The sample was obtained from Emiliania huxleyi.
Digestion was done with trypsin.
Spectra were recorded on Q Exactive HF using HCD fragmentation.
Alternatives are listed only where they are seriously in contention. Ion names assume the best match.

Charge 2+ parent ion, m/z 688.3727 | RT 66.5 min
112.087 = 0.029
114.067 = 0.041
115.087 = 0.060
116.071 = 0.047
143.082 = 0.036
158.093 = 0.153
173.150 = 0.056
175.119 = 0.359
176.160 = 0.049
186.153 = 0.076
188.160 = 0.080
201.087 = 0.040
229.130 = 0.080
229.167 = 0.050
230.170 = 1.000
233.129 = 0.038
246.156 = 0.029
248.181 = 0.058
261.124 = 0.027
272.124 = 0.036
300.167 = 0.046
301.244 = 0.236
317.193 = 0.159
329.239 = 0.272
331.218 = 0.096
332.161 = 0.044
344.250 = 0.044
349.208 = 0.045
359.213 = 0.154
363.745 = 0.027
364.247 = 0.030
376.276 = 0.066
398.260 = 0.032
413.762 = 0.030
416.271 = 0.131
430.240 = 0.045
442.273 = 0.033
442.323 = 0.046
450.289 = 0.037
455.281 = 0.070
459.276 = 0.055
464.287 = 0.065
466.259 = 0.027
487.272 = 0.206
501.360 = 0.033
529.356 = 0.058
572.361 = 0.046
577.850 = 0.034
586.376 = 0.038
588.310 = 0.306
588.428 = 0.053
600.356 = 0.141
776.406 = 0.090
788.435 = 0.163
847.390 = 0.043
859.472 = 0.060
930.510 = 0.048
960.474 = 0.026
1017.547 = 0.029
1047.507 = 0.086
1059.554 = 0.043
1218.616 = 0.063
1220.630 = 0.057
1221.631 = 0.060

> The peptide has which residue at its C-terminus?
Arginine (R)

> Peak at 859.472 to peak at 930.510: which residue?
The gap amounts to 71.038; the matching residue is alanine (A) at residue mass 71.037.

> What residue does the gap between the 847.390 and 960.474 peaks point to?
Observed difference: 113.084. Matching residue: leucine or isoleucine (L/I). Residue mass: 113.084.

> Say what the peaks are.
112.09	imm R-NH3
115.09	AA-CO internal
143.08	AA internal
158.09	y1-NH3
175.12	y1
201.09	AE internal
229.13	y2-NH3
230.17	intact tag
246.16	y2
272.12	AAE internal
300.17	y3-NH3
301.24	a1
317.19	y3
329.24	b1
398.26	b2-H2O
416.27	b2
501.36	a3
529.36	b3
586.38	b4
588.31	y6
788.44	b6
847.39	y9
859.47	b7
930.51	b8
960.47	y10
1047.51	y11
1059.55	b9

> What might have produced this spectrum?
(tmt)-VSLGSDAAEAAR
Chance of being right: 0.99

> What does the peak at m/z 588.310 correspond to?
The ion y6 gives the peak at m/z 588.310; it corresponds to the last 6 residues (AAEAAR), charge 1+.

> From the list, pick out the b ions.
b1, b2, b3, b4, b6, b7, b8 and b9.